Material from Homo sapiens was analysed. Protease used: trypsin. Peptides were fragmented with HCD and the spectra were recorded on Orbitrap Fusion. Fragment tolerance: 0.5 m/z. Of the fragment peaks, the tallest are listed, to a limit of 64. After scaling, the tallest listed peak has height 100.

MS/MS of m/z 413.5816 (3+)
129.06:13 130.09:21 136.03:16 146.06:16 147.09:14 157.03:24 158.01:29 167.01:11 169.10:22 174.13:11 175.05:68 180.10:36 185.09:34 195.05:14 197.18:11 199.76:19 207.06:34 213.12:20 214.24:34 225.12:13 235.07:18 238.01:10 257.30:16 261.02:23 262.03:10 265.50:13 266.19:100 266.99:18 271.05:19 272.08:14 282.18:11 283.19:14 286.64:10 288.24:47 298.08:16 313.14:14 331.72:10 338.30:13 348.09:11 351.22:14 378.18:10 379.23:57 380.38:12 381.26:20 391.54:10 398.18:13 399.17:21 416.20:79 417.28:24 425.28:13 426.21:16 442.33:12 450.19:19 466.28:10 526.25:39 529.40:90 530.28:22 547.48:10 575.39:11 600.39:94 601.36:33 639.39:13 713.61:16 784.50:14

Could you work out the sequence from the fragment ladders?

Precursor record: m/z 413.5816 | charge 3+ | neutral mass 1237.723 Da.

Here is the y series, read from the C-terminus and starting from water plus a proton (19.018):
y1 175.05: +156.03 = R
y2 288.24: +113.19 = L/I
y3 416.20: +127.96 = K/Q
y4 529.40: +113.20 = L/I
y5 600.39: +70.99 = A
y7 784.50: +184.11 = a gap (could be A + L/I, or P + S, in either order)
From the last y ion to the whole peptide (MH+): 454.23 = residues left unassigned

b series, read from the N-terminus, beginning at a proton (1.007):
b2 261.02: +260.01 = a gap (could be E + M, or F + L/I, or L/I + M(+15.99), or P + Y, in either order)
b(n) 526.25: +265.23 = a gap (could be H + K/Q, in either order)
b(n) 639.39: +113.14 = L/I

Between the cleavages of b 261.02 and y 784.50, by the precursor mass: 194.22 = a gap (could be G + H, or P + P, in either order)
Between the cleavages of b 526.25 and y 784.50, by the precursor mass: 71.01 = A

The steps fix (260.01 Da)(194.22 Da)ALAL(K/Q)LR, where a mass stands for residues that they leave open. Mass does not tell L from I, so L stands for either.

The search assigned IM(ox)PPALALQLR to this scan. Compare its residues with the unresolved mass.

Gap 260.01 -> IM(ox) (260.119)
Gap 194.22 -> PP (194.106)
Its calculated mass is 1237.722 Da, and the precursor gives 1237.723.

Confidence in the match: 99%
Assignments:
y_1	175.05
b_2	261.02
y_2	288.24
y_3-NH3	399.17
y_3	416.20
y_3 M+1	417.28
b_5	526.25
y_4	529.40
y_4 M+1	530.28
y_5	600.39
y_5 M+1	601.36
b_6	639.39
y_7	784.50